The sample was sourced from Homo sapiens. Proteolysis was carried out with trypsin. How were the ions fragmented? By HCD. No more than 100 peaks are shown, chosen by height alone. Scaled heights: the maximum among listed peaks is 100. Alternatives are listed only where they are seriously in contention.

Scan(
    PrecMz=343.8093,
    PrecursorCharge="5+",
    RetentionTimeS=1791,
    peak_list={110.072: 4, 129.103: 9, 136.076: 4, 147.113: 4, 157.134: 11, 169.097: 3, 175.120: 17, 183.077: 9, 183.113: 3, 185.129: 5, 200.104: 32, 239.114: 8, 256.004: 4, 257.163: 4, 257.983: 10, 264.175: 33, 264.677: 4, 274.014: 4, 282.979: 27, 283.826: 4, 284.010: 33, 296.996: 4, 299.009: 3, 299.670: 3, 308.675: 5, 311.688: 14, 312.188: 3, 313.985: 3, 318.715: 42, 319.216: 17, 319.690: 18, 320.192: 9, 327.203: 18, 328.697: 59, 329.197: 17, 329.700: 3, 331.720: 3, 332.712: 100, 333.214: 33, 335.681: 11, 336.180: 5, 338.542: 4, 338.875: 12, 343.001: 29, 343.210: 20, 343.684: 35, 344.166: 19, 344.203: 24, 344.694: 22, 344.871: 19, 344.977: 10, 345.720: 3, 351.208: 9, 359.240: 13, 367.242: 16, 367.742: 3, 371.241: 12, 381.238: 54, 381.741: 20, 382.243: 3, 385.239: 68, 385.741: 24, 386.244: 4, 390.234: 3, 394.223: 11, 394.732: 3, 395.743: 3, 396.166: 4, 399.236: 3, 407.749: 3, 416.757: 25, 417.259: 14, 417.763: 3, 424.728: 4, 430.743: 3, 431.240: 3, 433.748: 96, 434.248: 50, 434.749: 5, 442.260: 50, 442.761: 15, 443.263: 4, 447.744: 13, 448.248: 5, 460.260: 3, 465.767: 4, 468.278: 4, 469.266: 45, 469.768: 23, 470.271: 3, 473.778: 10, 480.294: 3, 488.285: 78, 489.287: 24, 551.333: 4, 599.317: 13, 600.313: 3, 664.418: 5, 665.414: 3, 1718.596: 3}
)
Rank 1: THKIIAPANLERPVR, 0.95
Share of listed intensity explained: 56%
Bonds covered: 10 of 14
Species: Homo sapiens
Peaks accounted for:
ion	m/z
Imm-H	110.072
internal IA-CO	157.134
internal AP	169.097
y1	175.120
internal IA	185.129
b2	239.114
y6+++	257.163
y4++	264.175
y4++ isotope	264.677
y5-H2O++	319.690
y5-H2O++ isotope	320.192
y5++	328.697
y5++ isotope	329.197
y5++ 2nd isotope	329.700
b6++	332.712
b6++ isotope	333.214
y9+++	351.208
y3	371.241
b7++	381.238
b7++ isotope	381.741
b7++ 2nd isotope	382.243
y6++	385.239
y6++ isotope	385.741
y6++ 2nd isotope	386.244
internal LER	399.236
b8-H2O++	407.749
b8++	416.757
b8++ isotope	417.259
b8++ 2nd isotope	417.763
y7-NH3++	433.748
y7-NH3++ isotope	434.248
y7-NH3++ 2nd isotope	434.749
y7++	442.260
y7++ isotope	442.761
y7++ 2nd isotope	443.263
y8-NH3++	469.266
y8-NH3++ isotope	469.768
y8-NH3++ 2nd isotope	470.271
b9++	473.778
b4	480.294
b6	664.418